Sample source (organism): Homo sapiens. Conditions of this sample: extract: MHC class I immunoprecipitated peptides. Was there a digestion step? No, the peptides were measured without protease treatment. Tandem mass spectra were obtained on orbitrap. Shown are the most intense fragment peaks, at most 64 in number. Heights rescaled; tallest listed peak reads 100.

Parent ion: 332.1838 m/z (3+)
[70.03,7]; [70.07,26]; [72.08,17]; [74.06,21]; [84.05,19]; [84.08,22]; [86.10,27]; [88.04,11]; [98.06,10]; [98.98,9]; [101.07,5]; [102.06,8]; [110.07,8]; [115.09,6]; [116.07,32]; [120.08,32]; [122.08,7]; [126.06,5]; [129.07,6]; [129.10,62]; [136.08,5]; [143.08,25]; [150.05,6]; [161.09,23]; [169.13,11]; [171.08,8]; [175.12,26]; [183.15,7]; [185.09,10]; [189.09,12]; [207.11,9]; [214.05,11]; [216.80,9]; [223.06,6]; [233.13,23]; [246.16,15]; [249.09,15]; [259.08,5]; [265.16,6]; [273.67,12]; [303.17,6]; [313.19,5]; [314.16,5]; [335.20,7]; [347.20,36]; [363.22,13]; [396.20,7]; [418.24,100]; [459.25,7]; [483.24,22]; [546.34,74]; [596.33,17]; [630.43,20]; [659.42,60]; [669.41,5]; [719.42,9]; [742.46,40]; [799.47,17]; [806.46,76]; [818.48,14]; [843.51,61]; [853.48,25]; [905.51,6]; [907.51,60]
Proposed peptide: STM[Oxidation]IKATAR
How sure: 99%
Modifications: oxidation on M3
Calculated mass: 993.5277 Da
Precursor mass error: +1.9 ppm
Backbone bonds with an ion: 8 of 8
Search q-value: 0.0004
Measured neutral mass: 993.530 Da
Order not shown by the fragments: none
Annotated peaks:
418.24  y(4)
806.46  y(7)
546.34  y(5)
843.51  y(8)-CH4SO
659.42  y(6)
907.51  y(8)
742.46  y(7)-CH4SO
347.20  y(3)
86.10  L/I immonium
175.12  y(1)
161.09  a(2)
84.08  K-NH3 immonium
74.06  T immonium
249.09  internal-TM[Oxidation]
246.16  y(2)
189.09  b(2)
273.67  y(5)(2+)
171.08  b(2)-H2O
303.17  y(8)(3+)
265.16  y(5)-NH3(2+)